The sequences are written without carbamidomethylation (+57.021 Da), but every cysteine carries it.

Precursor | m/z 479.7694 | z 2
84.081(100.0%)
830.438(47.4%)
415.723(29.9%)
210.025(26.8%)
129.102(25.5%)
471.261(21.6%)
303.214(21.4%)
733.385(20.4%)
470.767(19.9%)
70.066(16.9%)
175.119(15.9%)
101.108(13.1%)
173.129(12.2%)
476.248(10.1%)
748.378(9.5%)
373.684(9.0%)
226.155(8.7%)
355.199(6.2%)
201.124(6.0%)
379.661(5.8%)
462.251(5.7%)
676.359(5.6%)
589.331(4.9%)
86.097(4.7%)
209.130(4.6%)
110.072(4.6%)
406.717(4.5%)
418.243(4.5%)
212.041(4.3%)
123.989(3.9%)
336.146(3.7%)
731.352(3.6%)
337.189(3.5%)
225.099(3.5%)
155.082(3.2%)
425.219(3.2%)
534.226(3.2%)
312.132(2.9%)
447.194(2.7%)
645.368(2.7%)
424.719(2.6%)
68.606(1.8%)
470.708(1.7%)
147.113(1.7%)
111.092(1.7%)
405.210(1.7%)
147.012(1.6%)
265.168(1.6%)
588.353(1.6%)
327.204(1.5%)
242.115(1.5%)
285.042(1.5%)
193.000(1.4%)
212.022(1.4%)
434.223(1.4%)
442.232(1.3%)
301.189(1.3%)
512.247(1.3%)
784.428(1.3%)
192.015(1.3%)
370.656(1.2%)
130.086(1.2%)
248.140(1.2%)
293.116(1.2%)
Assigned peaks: {"175.119": "y1 +R", "405.210": "y3 +TE", "476.248": "y4 +A", "589.331": "y5 +I", "676.359": "y6 +S", "733.385": "y7 +G", "830.438": "y8 +P", "415.723": "y8^2+", "226.155": "b2 +KP", "784.428": "b8", "406.717": "y8-H2O^2+", "209.130": "b2-NH3", "265.168": "b3-H2O", "101.108": "a1", "470.767": "precursor-H2O^2+", "471.261": "precursor-NH3^2+", "155.082": "int(PG)", "173.129": "int(SI-CO)", "201.124": "int(SI)", "242.115": "int(PGS)", "355.199": "int(PGSI)", "70.066": "imm P", "84.081": "imm K-NH3", "86.097": "imm L/I"}
Top candidate: KPGSIATER, probability 0.99
Elemental formula: C40H71N13O14
Error: -0.1 ppm
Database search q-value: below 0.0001
From protein: Salivary glue protein Sgs-5 (Sgs5, P07701)
Taxon: Drosophila melanogaster

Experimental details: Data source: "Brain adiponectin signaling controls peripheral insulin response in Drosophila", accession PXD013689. Species of origin: Drosophila melanogaster. Anti-Myc µMACS immunoprecipitation from whole larval lysate, SDS elution, trypsin digestion, nanoLC-MS/MS on EASY-nLC 1000 with Q Exactive Plus; Mascot/Proline identification, spectral-count quantification with an edgeR negative-binomial test. Recorded for this sample: material: whole larvae lysate; extract: anti-Myc immunoprecipitation. Proteins were cut into peptides with trypsin.